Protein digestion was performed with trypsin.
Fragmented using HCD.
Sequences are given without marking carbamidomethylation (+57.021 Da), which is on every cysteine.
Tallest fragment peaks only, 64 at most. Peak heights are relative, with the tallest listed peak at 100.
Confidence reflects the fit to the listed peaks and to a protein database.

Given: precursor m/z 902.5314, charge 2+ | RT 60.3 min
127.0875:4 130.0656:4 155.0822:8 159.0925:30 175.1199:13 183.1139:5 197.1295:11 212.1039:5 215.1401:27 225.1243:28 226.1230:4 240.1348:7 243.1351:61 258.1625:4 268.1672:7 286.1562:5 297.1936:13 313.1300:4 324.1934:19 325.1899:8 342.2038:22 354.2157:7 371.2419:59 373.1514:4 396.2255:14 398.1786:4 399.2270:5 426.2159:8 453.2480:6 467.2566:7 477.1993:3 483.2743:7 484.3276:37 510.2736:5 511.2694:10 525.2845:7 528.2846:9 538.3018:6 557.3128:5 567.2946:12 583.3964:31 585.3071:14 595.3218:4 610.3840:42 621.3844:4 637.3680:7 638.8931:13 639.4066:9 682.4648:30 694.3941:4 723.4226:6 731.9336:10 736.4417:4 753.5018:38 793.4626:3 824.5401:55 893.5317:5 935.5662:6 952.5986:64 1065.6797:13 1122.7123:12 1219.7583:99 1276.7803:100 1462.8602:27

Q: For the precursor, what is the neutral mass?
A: Mass (neutral) 1803.048 Da, computed as (m/z − 1.00728) × 2.

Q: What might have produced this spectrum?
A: [+42.0106]-SLVWGPGLQAAVVLPVR
ID confidence: very high, 99%
Alternative assignments: none close

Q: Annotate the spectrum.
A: 175.12 -> y1 +R, 371.24 -> y3 +PV, 484.33 -> y4 +L, 583.40 -> y5 +V, 682.46 -> y6 +V, 753.50 -> y7 +A, 824.54 -> y8 +A, 952.60 -> y9 +Q, 1065.68 -> y10 +L, 1122.71 -> y11 +G, 1219.76 -> y12 +P, 610.38 -> y12 2+, 1276.78 -> y13 +G, 638.89 -> y13 2+, 1462.86 -> y14 +W, 731.93 -> y14 2+, 243.14 -> b2 +[+42.0106]-SL, 342.20 -> b3 +V, 528.28 -> b4 +W, 585.31 -> b5 +G, 354.22 -> y3-NH3, 935.57 -> y9-NH3, 723.42 -> y14-NH3 2+, 225.12 -> b2-H2O, 324.19 -> b3-H2O, 510.27 -> b4-H2O, 567.29 -> b5-H2O, 215.14 -> a2, 557.31 -> a5, 893.53 -> precursor-H2O 2+, 127.09 -> GP-CO internal, 155.08 -> GP internal, 197.13 -> PV internal, 212.10 -> GPG internal, 258.16 -> VW-CO internal, 268.17 -> PGL internal, 286.16 -> VW internal, 325.19 -> GPGL internal, 396.23 -> PGLQ internal, 538.30 -> PGLQAA internal, 159.09 -> imm(W)

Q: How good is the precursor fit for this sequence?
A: The theoretical m/z is 902.5276, which gives an error of +4.2 ppm.